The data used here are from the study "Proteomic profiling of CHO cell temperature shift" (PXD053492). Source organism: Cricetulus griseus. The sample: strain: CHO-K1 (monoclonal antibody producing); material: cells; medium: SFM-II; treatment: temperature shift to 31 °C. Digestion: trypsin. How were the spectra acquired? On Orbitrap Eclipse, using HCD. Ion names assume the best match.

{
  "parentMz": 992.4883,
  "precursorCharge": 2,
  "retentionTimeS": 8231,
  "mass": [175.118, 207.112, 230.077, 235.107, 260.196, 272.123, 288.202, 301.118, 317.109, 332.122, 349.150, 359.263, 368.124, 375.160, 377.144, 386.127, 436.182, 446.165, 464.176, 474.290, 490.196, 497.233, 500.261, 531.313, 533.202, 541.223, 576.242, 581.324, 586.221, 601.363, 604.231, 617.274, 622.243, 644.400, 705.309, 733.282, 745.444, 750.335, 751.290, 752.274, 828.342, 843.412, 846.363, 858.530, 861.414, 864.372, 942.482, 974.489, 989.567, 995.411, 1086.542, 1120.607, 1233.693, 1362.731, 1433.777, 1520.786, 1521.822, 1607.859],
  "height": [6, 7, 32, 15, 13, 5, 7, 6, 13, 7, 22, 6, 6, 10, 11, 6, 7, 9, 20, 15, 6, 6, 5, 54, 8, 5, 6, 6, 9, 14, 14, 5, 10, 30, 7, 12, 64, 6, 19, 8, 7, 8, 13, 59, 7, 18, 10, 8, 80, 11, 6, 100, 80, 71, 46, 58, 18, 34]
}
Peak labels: 260.196 y2; 359.263 y3; 474.290 y4; 531.313 y5; 644.400 y6; 745.444 y7; 858.530 y8; 989.567 y9; 1120.607 y10; 1233.693 y11; 1362.731 y12; 1433.777 y13; 1520.786 y14; 230.077 b3; 377.144 b4; 464.176 b5; 622.243 b7; 751.290 b8; 864.372 b9; 995.411 b10; 446.165 b5-H2O; 533.202 b6-H2O; 604.231 b7-H2O; 733.282 b8-H2O; 846.363 b9-H2O; 349.150 a4; 436.182 a5; 207.112 internal FS-CO; 235.107 internal FS; 272.123 internal GDV
Best candidate: GGDFSSAELMMLTIGDVIK (confidence 99%)
Modifications: none
Calculated mass: 1982.9693 Da
Matched intensity: 79%
Bond coverage: 15 of 18
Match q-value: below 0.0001
Protein match: Elongator complex protein 3 (Elp3, G3I6L2)
Residues: 15-33
Order not fixed by the main ion series: G1-D3, I18-K19